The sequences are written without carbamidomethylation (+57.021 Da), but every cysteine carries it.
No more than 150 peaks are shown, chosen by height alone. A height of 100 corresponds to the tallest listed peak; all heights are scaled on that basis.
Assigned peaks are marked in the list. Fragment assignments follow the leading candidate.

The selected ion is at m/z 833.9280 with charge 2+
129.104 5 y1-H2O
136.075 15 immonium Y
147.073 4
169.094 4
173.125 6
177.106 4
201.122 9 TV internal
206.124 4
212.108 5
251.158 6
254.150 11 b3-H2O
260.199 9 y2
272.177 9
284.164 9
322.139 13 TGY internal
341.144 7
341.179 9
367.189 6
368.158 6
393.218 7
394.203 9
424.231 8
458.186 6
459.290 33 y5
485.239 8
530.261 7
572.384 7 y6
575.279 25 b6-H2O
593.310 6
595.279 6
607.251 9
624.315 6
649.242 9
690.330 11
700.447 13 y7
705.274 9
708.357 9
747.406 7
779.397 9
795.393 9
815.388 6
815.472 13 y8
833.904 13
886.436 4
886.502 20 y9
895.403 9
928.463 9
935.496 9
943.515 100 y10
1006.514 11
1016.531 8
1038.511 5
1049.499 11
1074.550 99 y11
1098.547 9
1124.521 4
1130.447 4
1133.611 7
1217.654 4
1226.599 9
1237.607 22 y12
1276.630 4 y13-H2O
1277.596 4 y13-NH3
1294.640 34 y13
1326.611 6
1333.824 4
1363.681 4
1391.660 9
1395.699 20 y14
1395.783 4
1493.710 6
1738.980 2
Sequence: ATVTGYMGADQLGAALK
Est. probability: 99%
Modifications: none; Molecular formula: C72H119N19O24S; Calculated mass: 1665.8396 Da; Share of listed intensity explained: 55%; Bonds covered: 11 of 16; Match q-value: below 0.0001

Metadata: The specimen is from Cyprinus carpio. Sample conditions: material: skin mucus; treatment: Ichthyophthirius multifiliis exposure by cohabitation; time: 1 day post-exposure; group: exposed 1 day. The protease used was trypsin. The experiment used TripleTOF 5600 as its mass spectrometer.